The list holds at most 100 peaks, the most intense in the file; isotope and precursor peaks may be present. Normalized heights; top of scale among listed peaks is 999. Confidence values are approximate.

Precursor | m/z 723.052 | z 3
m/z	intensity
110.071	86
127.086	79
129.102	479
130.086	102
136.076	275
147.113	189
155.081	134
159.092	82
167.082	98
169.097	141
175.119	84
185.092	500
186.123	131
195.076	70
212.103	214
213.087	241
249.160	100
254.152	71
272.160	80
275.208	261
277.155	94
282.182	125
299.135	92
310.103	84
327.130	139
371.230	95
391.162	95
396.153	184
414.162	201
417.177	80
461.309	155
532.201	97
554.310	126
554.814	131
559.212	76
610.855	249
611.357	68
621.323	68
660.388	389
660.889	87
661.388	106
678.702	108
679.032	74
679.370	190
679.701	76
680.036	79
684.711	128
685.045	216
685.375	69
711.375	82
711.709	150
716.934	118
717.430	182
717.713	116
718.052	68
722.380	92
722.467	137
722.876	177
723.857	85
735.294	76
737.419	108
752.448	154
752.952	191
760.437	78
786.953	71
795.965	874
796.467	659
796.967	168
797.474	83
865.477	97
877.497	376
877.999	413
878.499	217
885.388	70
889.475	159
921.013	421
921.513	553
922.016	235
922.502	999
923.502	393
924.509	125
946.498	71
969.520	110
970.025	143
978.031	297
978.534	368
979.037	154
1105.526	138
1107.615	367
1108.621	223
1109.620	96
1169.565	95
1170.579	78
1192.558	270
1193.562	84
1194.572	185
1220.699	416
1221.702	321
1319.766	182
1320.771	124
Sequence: DPNSYSALVLK[+57.0215]GQFESVKK
Probability: 0.90
Formula: C97H155N25O31
Calculated monoisotopic mass: 2166.1321 Da
Backbone bonds with an ion: 16 of 18
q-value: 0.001
Stretches of unproven order: F14-E15, S16-V17
Peak annotations: {"147.113": "y1", "275.208": "y2", "461.309": "y4", "737.419": "y6", "865.477": "y7", "922.502": "y8", "1107.615": "y9", "554.310": "y9^2+", "1220.699": "y10", "610.855": "y10^2+", "1319.766": "y11", "660.388": "y11^2+", "716.934": "y12^2+", "752.448": "y13^2+", "795.965": "y14^2+", "877.497": "y15^2+", "921.013": "y16^2+", "978.031": "y17^2+", "684.711": "y18^3+", "213.087": "b2", "327.130": "b3", "414.162": "b4", "735.294": "b7", "129.102": "y1-H2O", "130.086": "y1-NH3", "786.953": "y14-H2O^2+", "969.520": "y17-NH3^2+", "195.076": "b2-H2O", "310.103": "b3-NH3", "396.153": "b4-H2O", "559.212": "b5-H2O", "185.092": "a2", "299.135": "a3", "212.103": "int PN", "254.152": "int SAL-H2O", "272.160": "int SAL", "371.230": "int SALV", "136.076": "Imm-Y", "554.814": "y9^2+ iso1", "611.357": "y10^2+ iso1", "660.889": "y11^2+ iso1", "661.388": "y11^2+ iso2", "685.045": "y18^3+ iso1", "685.375": "y18^3+ iso2", "717.430": "y12^2+ iso1", "752.952": "y13^2+ iso1", "796.467": "y14^2+ iso1", "796.967": "y14^2+ iso2", "797.474": "y14^2+ iso3", "877.999": "y15^2+ iso1", "878.499": "y15^2+ iso2", "921.513": "y16^2+ iso1", "922.016": "y16^2+ iso2", "923.502": "y8 iso1", "924.509": "y8 iso2", "970.025": "y17-NH3^2+ iso1", "978.534": "y17^2+ iso1", "979.037": "y17^2+ iso2", "1108.621": "y9 iso1", "1109.620": "y9 iso2", "1221.702": "y10 iso1", "1320.771": "y11 iso1"}

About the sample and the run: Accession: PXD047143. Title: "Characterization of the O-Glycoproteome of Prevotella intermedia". The sample originates from Prevotella intermedia ATCC 25611 = DSM 20706. Experimental condition: strain: ATCC 25611. The proteins were cleaved with trypsin. Instrument for these spectra: Orbitrap Fusion Lumos.